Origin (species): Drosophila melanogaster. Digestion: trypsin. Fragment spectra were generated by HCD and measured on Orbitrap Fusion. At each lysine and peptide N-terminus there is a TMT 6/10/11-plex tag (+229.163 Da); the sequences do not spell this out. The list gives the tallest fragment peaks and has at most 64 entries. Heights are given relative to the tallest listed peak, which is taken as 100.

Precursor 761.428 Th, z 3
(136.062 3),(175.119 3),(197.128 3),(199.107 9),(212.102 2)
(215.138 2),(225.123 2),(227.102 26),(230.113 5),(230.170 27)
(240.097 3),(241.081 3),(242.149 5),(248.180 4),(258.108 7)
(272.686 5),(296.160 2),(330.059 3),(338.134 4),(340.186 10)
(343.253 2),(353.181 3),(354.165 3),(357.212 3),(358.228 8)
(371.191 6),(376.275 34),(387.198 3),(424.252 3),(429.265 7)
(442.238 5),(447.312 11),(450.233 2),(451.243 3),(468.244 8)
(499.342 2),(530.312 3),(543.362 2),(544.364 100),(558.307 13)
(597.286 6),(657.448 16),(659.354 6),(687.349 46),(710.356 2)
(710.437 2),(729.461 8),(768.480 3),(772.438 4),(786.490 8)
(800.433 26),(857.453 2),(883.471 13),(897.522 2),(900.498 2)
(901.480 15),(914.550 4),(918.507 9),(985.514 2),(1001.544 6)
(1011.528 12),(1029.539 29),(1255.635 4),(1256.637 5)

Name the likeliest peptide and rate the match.
QAEEITQPELQELPAK - 0.99

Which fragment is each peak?
internal-IT-H2O: 197.128
internal-PE-CO: 199.107
internal-TQ-H2O: 212.102
internal-IT: 215.138
internal-PE: 227.102
internal-TQ: 230.113
intact tag: 230.170
internal-QE-H2O: 240.097
internal-LQ: 242.149
internal-QE: 258.108
y3²⁺: 272.686
internal-PEL: 340.186
internal-ELQ-H2O: 353.181
b1: 358.228
internal-ELQ: 371.191
y1: 376.275
b2: 429.265
y2: 447.312
internal-QPEL: 468.244
a3: 530.312
y3: 544.364
b3: 558.307
internal-PELQE: 597.286
y4: 657.448
a4: 659.354
b4: 687.349
y5-H2O: 768.480
a5: 772.438
y5: 786.490
b5: 800.433
b6-H2O: 883.471
y6-NH3: 897.522
b6: 901.480
y6: 914.550
y14-H2O²⁺: 918.507
a7: 1001.544
b7-H2O: 1011.528
b7: 1029.539
b9: 1255.635
b9+i: 1256.637

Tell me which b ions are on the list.
b1, b2, b3, b4, b5, b6, b7 and b9.

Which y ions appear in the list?
y1, y2, y3, y4, y5 and y6.

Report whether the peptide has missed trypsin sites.
There are none.

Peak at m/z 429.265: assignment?
m/z 429.265 corresponds to b2, i.e. the first 2 residues (QA), charge 1+.